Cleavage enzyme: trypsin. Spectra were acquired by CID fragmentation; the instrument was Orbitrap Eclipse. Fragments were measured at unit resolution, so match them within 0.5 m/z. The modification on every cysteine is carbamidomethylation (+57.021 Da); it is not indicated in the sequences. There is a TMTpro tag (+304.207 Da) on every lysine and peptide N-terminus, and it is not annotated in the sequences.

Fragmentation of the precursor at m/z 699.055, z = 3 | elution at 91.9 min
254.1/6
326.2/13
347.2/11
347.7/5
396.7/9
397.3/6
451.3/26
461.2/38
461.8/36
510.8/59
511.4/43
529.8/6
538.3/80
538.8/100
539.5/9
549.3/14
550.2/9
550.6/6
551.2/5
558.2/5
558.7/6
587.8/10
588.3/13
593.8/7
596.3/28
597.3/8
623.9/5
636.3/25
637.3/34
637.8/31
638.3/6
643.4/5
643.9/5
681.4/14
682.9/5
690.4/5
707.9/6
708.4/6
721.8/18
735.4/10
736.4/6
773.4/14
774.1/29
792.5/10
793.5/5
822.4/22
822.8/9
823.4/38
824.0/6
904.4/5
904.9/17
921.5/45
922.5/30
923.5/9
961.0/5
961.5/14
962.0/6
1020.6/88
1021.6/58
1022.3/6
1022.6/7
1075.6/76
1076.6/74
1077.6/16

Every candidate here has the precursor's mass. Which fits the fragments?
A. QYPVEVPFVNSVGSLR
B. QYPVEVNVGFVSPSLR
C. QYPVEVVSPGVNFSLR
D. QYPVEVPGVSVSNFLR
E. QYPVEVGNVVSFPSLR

D: QYPVEVPGVSVSNFLR.

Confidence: 99%
Assignments:
- 347.2: b3++
- 396.7: b4++
- 461.2: y8++
- 538.3: y10++
- 549.3: y4
- 587.8: y11++ or b8++
- 596.3: b2
- 597.3: b2 13C
- 636.3: y5
- 637.3: b9++
- 643.4: y12-H2O++
- 735.4: y6
- 774.1: b12++
- 792.5: b4
- 793.5: b4 13C
- 822.4: y7
- 904.9: b14++
- 921.5: y8 or b5
- 961.0: b15++
- 1020.6: b6
- 1021.6: b6 13C
- 1075.6: y10